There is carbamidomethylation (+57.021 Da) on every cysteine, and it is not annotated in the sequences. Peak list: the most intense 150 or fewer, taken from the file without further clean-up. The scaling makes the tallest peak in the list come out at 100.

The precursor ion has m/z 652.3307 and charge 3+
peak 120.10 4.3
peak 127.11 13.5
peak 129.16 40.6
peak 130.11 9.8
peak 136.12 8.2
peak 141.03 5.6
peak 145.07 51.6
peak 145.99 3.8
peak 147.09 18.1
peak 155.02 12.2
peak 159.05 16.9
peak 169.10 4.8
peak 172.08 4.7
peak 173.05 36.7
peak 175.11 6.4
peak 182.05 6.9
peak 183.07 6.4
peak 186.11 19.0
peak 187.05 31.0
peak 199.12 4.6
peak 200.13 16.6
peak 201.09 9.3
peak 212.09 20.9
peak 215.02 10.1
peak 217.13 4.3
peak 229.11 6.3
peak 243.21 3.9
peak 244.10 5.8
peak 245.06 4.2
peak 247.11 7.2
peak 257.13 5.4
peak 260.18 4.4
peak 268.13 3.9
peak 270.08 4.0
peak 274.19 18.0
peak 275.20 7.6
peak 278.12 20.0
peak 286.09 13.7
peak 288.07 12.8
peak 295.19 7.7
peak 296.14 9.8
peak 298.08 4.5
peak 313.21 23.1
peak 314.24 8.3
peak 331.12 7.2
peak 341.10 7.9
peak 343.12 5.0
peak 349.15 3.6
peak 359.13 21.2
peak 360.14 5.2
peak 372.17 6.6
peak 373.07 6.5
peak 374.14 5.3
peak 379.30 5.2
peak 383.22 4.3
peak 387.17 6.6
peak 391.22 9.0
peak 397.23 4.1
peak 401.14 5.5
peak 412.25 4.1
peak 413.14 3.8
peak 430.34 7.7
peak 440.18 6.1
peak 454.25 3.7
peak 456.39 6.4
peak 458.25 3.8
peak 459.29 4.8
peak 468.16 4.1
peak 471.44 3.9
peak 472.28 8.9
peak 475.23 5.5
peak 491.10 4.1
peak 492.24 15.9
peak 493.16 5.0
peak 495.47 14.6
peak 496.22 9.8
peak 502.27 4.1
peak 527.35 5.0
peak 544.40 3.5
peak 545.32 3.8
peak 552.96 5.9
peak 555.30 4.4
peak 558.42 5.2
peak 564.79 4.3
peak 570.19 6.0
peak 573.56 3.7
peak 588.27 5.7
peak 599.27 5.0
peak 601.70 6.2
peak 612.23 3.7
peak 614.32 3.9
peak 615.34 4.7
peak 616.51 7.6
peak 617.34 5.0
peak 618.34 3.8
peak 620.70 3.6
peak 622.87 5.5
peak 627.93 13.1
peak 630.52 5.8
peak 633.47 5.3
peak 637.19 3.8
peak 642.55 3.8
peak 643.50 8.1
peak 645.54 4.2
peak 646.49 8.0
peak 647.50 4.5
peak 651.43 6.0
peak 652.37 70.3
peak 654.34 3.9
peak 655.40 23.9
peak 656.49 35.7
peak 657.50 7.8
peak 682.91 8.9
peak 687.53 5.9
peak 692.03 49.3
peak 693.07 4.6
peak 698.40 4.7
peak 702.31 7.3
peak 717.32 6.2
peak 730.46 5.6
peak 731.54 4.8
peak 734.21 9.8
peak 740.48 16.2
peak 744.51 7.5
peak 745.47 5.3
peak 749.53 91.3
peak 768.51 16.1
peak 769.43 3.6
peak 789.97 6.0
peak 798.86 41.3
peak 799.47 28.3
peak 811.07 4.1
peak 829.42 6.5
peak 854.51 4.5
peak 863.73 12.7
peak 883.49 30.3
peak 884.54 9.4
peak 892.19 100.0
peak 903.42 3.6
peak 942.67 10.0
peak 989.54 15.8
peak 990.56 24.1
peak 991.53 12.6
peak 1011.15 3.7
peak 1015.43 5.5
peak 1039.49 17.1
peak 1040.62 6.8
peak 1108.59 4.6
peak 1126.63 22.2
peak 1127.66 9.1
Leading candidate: ATGEVDAGKSGVDIYTLMK
Probability correct: 0.99
Alternative assignments: -
Mods: none
Theoretical neutral mass: 1953.9717 Da
Error: -0.8 ppm
From protein: DNA-directed RNA polymerase subunit beta (rpoB, A0ABU5LLR7)
Residues: 755-773
Neutral mass: 1953.970 Da
Residues the ladder does not order: G11-V12
Peak labels:
y1-H2O	129.16
Imm-Y	136.12
a2	145.07
y1	147.09
b2-H2O	155.02
b2	173.05
b3-H2O	212.09
y2	278.12
b4-H2O	341.10
b4	359.13
b4 isotope	360.14
y3	391.22
b5-H2O	440.18
b5	458.25
y4	492.24
y4 isotope	493.16
y11^2	627.93
y5	655.40
y12^2	656.49
y13-H2O^2	682.91
y13^2	692.03
y14-H2O^2	740.48
y14^2	749.53
y6	768.51
y6 isotope	769.43
y15^2	798.86
b9	829.42
y16^2	863.73
y7	883.49
y7 isotope	884.54
y17^2	892.19
y18^2	942.67
y9	1039.49
y9 isotope	1040.62
y10	1126.63
y10 isotope	1127.66

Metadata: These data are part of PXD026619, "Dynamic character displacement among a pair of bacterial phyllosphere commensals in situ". Species listed for the study: Rhizobium sp. Leaf68 and Sphingomonas sp. Leaf257. Proteins were cut into peptides with trypsin. The peptide ions were fragmented by HCD; the mass spectrometer was Orbitrap Fusion. The fragment scans are low resolution (about ±0.5 m/z).